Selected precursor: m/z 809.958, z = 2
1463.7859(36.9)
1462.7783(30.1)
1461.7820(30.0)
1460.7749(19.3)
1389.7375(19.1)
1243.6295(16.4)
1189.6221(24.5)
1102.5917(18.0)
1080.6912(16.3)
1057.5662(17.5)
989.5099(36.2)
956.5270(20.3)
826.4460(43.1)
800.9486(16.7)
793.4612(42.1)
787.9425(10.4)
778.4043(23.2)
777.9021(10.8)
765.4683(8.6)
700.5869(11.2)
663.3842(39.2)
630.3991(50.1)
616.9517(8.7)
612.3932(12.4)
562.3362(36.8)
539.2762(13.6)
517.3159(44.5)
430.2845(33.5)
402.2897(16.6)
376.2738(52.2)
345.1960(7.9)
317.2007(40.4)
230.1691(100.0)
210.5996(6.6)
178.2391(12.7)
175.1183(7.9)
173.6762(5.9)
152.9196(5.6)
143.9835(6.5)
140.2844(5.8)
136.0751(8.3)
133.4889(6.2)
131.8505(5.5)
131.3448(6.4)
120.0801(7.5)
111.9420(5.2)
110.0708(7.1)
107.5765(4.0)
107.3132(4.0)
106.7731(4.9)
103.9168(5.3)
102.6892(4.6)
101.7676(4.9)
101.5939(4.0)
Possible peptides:
1) [+229.1629]-SISLYYTGEK[+229.1629]: 99%
PTMs: a TMT 6/10/11-plex tag on the N-terminus and a TMT 6/10/11-plex tag on K10
Molecular formula: C69[13C]8H121N13[15N]2O22
Monoisotopic mass: 1617.9020 Da
Intensity explained: 65%
Bonds covered: 8 of 9
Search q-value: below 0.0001
Taxon: Felis catus
Measured neutral mass: 1617.901 Da
Stretches of unproven order: G8-E9
Fragment matches: 136.0751 -> imm(Y), 230.1691 -> whole tag, 317.2007 -> b1, 376.2738 -> y1, 402.2897 -> a2, 430.2845 -> b2, 517.3159 -> b3, 562.3362 -> y3, 612.3932 -> b4-H2O, 630.3991 -> b4, 663.3842 -> y4, 765.4683 -> a5, 793.4612 -> b5, 800.9486 -> precursor-H2O++, 826.4460 -> y5, 956.5270 -> b6, 989.5099 -> y6, 1057.5662 -> b7, 1102.5917 -> y7, 1189.6221 -> y8, 1243.6295 -> b9

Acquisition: Species sampled: Felis catus. Experimental condition: material: kidney cortex. The sample was digested using trypsin. Instrument | Orbitrap Fusion Lumos.